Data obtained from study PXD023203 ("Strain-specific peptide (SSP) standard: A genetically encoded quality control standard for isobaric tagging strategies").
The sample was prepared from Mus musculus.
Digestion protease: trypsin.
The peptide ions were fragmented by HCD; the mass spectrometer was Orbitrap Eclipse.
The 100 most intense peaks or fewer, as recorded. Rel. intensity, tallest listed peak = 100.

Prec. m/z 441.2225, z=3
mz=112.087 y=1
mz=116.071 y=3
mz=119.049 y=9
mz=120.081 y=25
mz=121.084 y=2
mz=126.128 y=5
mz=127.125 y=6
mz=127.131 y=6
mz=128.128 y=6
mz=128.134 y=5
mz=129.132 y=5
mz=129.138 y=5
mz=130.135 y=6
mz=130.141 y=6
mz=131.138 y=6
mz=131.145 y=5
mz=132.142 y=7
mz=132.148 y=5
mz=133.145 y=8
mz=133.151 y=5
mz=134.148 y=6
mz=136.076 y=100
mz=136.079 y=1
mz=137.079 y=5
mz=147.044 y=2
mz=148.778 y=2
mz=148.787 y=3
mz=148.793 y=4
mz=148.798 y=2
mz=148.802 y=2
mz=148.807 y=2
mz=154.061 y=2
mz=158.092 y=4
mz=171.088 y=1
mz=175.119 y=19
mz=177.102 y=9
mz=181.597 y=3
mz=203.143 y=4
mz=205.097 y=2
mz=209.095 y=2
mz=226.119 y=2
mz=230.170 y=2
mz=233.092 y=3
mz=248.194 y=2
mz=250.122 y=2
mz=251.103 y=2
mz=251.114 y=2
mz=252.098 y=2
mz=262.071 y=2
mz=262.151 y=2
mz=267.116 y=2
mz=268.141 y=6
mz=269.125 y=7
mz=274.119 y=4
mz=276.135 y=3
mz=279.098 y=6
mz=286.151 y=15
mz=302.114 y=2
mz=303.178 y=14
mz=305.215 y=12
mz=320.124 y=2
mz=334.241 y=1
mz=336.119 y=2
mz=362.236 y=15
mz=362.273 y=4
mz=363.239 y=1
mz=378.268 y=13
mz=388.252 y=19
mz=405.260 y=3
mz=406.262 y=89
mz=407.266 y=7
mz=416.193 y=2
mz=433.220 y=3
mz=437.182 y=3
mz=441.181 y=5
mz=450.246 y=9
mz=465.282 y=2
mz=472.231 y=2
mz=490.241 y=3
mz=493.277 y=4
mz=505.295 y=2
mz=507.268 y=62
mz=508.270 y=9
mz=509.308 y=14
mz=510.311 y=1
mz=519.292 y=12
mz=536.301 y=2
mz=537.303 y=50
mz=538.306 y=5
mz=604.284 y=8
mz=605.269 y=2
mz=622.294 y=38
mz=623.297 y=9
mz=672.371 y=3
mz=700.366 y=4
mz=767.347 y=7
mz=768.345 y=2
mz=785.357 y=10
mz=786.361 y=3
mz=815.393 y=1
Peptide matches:
#1 [TMTpro]-TMYDGFQR (confidence 0.99)
Chemical formula: C52[13C]7H89N13[15N]2O17S
Matched intensity: 82%
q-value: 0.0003
Observed mass: 1320.646 Da
Order not shown by the fragments: none
Peak identities: 112.087 = imm. R-NH3; 120.081 = imm. F; 121.084 = imm. F 13C; 126.128 = tag reporter; 127.125 = tag reporter; 127.131 = tag reporter; 128.128 = tag reporter; 128.134 = tag reporter; 129.132 = tag reporter; 129.138 = tag reporter; 130.135 = tag reporter; 130.141 = tag reporter; 131.138 = tag reporter; 131.145 = tag reporter; 132.142 = tag reporter; 132.148 = tag reporter; 133.145 = tag reporter; 133.151 = tag reporter; 134.148 = tag reporter; 136.076 = imm. Y; 137.079 = imm. Y 13C; 158.092 = y1-NH3; 175.119 = y1; 177.102 = internal-GF-CO; 205.097 = internal-GF; 251.103 = internal-YD-CO; 276.135 = internal-FQ; 279.098 = internal-YD; 286.151 = y2-NH3; 303.178 = y2; 305.215 = intact tag; 320.124 = internal-DGF; 336.119 = internal-YDG; 378.268 = a1; 406.262 = b1; 407.266 = b1 13C; 433.220 = y3-NH3; 450.246 = y3; 490.241 = y4-NH3; 507.268 = y4; 508.270 = y4 13C; 509.308 = a2; 510.311 = a2 13C; 519.292 = b2-H2O; 537.303 = b2; 538.306 = b2 13C; 604.284 = y5-H2O; 605.269 = y5-NH3; 622.294 = y5; 623.297 = y5 13C; 672.371 = a3; 700.366 = b3; 767.347 = y6-H2O; 768.345 = y6-H2O 13C; 785.357 = y6; 786.361 = y6 13C; 815.393 = b4